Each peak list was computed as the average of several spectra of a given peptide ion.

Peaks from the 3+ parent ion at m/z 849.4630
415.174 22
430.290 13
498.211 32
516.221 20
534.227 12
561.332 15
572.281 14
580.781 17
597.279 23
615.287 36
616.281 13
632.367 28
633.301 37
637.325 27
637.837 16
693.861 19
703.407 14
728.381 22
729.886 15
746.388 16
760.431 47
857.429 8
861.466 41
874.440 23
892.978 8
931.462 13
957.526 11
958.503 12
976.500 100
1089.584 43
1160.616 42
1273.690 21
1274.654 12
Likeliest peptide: ETTTTVLQGTQLLAIDTGAAMGLLK [99%]
Elemental formula: C110H192N28O38S
Labelled peaks: 430.290 (y4); 561.332 (y5 +M); 632.367 (y6 +A); 703.407 (y7 +A); 760.431 (y8 +G); 861.466 (y9 +T); 976.500 (y10 +D); 1089.584 (y11 +I); 1160.616 (y12 +A); 957.526 (y19^2); 534.227 (b5); 633.301 (b6 +V); 746.388 (b7 +L); 874.440 (b8 +Q); 931.462 (b9 +G); 958.503 (y10-H2O); 415.174 (b4-H2O); 516.221 (b5-H2O); 615.287 (b6-H2O); 728.381 (b7-H2O); 857.429 (b8-NH3); 1273.690 (precursor^2); 616.281 (b6-H2O iso1)

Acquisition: The biological source of the sample is Zea mays. The method of fragmentation was CID.